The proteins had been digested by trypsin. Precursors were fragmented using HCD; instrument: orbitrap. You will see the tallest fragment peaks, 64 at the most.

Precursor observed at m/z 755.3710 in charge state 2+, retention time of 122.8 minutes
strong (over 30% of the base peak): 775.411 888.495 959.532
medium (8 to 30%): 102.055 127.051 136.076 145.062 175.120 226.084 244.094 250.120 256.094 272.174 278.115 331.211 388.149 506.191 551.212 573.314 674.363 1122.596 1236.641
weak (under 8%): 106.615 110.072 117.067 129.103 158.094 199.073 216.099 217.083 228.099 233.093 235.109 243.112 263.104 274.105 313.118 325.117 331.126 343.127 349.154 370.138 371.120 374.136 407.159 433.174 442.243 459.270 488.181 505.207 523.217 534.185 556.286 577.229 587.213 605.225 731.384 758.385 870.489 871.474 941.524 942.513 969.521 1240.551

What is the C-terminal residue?
Residue: arginine (R).

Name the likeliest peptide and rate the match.
GSENYALTTNQGVR (prob. 0.99)

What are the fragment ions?
| m/z | ion |
|---|---|
| 175.120 | y1 |
| 331.211 | y3 |
| 459.270 | y4 |
| 573.314 | y5 |
| 674.363 | y6 |
| 775.411 | y7 |
| 888.495 | y8 |
| 959.532 | y9 |
| 1122.596 | y10 |
| 1236.641 | y11 |
| 145.062 | b2 |
| 274.105 | b3 |
| 388.149 | b4 |
| 551.212 | b5 |
| 158.094 | y1-NH3 |
| 442.243 | y4-NH3 |
| 556.286 | y5-NH3 |
| 758.385 | y7-NH3 |
| 870.489 | y8-H2O |
| 871.474 | y8-NH3 |
| 941.524 | y9-H2O |
| 942.513 | y9-NH3 |
| 127.051 | b2-H2O |
| 256.094 | b3-H2O |
| 370.138 | b4-H2O |
| 371.120 | b4-NH3 |
| 534.185 | b5-NH3 |
| 605.225 | b6-NH3 |
| 117.067 | a2 |
| 523.217 | a5 |
| 199.073 | internal SE-H2O |
| 216.099 | internal TN |
| 217.083 | internal SE |
| 226.084 | internal EN-H2O |
| 235.109 | internal YA |
| 243.112 | internal NQ |
| 244.094 | internal EN |
| 250.120 | internal NY-CO |
| 278.115 | internal NY |
| 313.118 | internal SEN-H2O |
| 331.126 | internal SEN |
| 349.154 | internal NYA |
| 407.159 | internal ENY |
| 102.055 | immonium E |
| 136.076 | immonium Y |

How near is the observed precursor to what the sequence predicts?
Compared with the calculated m/z (755.3682), the error amounts to +3.6 ppm.

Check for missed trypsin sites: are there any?
No.

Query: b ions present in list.
b2, b3, b4 and b5.

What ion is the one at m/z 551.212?
Assignment for m/z 551.212: b5, i.e. the first 5 residues (GSENY), charge 1+.